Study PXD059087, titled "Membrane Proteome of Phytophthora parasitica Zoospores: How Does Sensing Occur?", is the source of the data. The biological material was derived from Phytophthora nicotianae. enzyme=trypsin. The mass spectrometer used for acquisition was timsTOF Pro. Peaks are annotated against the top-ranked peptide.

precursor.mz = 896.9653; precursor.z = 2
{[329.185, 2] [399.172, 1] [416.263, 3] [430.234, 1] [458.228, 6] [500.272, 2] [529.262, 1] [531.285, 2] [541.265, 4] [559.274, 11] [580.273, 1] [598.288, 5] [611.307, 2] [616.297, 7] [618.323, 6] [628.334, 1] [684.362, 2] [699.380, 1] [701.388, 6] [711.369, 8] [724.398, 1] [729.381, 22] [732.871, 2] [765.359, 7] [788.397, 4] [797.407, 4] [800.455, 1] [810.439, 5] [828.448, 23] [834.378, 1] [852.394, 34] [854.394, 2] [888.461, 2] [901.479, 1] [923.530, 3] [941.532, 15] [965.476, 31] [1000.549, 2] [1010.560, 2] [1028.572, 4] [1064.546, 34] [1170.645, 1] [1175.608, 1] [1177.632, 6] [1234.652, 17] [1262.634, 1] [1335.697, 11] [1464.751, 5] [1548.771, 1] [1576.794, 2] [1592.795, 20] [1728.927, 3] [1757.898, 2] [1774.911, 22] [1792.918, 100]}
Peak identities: [(329.185, "b3"), (416.263, "y4"), (430.234, "a4"), (458.228, "b4"), (531.285, "y5"), (541.265, "b5-H2O"), (559.274, "b5"), (598.288, "b6-H2O"), (616.297, "b6"), (618.323, "y6"), (701.388, "a7"), (711.369, "b7-H2O"), (729.381, "b7"), (732.871, "y14++"), (765.359, "y7"), (788.397, "y15-NH3++"), (800.455, "a8"), (810.439, "b8-H2O"), (828.448, "b8"), (834.378, "y8-H2O"), (852.394, "y8"), (901.479, "y9-CH4SO"), (923.530, "b9-H2O"), (941.532, "b9"), (965.476, "y9"), (1000.549, "y10-CH4SO"), (1010.560, "b10-H2O"), (1028.572, "b10"), (1064.546, "y10"), (1170.645, "y12-CH4SO"), (1175.608, "b11"), (1177.632, "y11"), (1234.652, "y12"), (1262.634, "b12"), (1335.697, "y13"), (1464.751, "y14"), (1592.795, "y15"), (1792.918, "p")]
Proposed peptide: SLQETGIVLSM(ox)SDGIAR - 99%
Modifications: oxidation on M11
Formula: C74H129N21O28S
Theoretical neutral mass: 1791.9037 Da
Precursor mass error: +6.9 ppm
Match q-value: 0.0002
Taxon: Phytophthora nicotianae
Precursor neutral mass: 1791.916 Da
Stretches of unproven order: S1-L2, G14-R17